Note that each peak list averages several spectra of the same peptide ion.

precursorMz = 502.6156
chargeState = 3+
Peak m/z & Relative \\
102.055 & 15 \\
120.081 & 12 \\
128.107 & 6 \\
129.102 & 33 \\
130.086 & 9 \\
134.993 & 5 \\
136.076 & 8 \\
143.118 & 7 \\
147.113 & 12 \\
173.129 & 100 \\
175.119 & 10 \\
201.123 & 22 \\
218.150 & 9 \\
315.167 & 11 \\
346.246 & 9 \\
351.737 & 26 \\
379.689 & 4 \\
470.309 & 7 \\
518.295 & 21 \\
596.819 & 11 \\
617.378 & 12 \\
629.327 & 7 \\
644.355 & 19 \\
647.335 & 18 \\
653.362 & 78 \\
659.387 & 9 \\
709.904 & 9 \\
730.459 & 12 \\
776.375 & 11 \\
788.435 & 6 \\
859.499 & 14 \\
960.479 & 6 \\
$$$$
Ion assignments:
y1+: 147.11
y2+: 218.15
y3+: 346.25
y5+: 518.30
y6+: 647.34
y7+: 776.38
y10++: 596.82
y11++: 653.36
y12++: 709.90
b2+: 201.12
b4+: 470.31
b5+: 617.38
b6+: 730.46
b7+: 859.50
y1-H2O+: 129.10
y1-NH3+: 130.09
y6-H2O+: 629.33
y6-H2O++: 315.17
y7-H2O++: 379.69
y11-H2O++: 644.36
a2+: 173.13
imm(E): 102.06
imm(F): 120.08
Peptide: SLIRFLEEGDKAK
Est. probability: 99%
Modifications: none
Chemical formula: C67H112N18O21
Calculated monoisotopic mass: 1504.8249 Da
Matched intensity: 85%
Cleavages seen: 11 of 12
Protein match: Translation initiation factor IF-3 (infC, P0A707)
Residues: 113-125
Order taken from the database: G9-D10

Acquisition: This sample is of Escherichia coli origin. Fragmentation = HCD.